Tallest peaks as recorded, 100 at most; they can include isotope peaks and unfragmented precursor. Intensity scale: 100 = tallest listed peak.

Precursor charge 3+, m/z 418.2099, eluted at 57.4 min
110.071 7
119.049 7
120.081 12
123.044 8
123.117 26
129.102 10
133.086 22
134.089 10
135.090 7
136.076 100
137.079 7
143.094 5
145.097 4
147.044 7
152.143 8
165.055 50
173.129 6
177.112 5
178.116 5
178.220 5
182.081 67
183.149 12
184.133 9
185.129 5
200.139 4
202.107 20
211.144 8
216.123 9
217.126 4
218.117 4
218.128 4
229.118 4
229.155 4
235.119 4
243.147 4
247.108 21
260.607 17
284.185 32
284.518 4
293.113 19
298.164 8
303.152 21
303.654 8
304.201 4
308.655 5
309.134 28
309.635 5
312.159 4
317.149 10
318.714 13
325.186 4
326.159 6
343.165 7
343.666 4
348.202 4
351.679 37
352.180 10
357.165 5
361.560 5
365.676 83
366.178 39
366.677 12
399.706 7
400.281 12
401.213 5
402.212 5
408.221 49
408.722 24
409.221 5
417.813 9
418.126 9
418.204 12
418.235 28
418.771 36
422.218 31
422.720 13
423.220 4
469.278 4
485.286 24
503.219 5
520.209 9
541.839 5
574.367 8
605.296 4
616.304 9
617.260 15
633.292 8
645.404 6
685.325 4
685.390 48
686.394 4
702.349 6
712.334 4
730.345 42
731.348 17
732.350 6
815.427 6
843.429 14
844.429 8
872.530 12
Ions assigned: 182.081 y1+ +Y, 211.144 b2+ +LP, 348.202 b3+ +H, 616.304 b5+ +MH, 308.655 b5++, 730.345 b6+ +N, 365.676 b6++, 843.429 b7+ +I, 422.218 b7++, 293.113 y2-H2O+, 712.334 b6-H2O+, 357.165 b6-NH3++, 183.149 a2+, 702.349 a6+, 503.219 int PHMH, 520.209 int HMHN, 617.260 int PHMHN, 110.071 immonium H, 136.076 immonium Y, 137.079 immonium Y isotope, 366.178 b6++ isotope, 366.677 b6++ 2nd isotope, 422.720 b7++ isotope, 423.220 b7++ 2nd isotope, 731.348 b6+ isotope, 732.350 b6+ 2nd isotope, 844.429 b7+ isotope
Sequence: LPHMHNIVEY - firm
Precursor error: +0.7 ppm; Bonds covered: 6 of 9; Protein's organism: Homo sapiens

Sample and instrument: This one is from Homo sapiens. Sample conditions: extract: HLA-I bound peptides (immunoprecipitation). The analysis was done without digesting the sample with a protease. Instrument used: Orbitrap Fusion Lumos. Fragmentation used: HCD.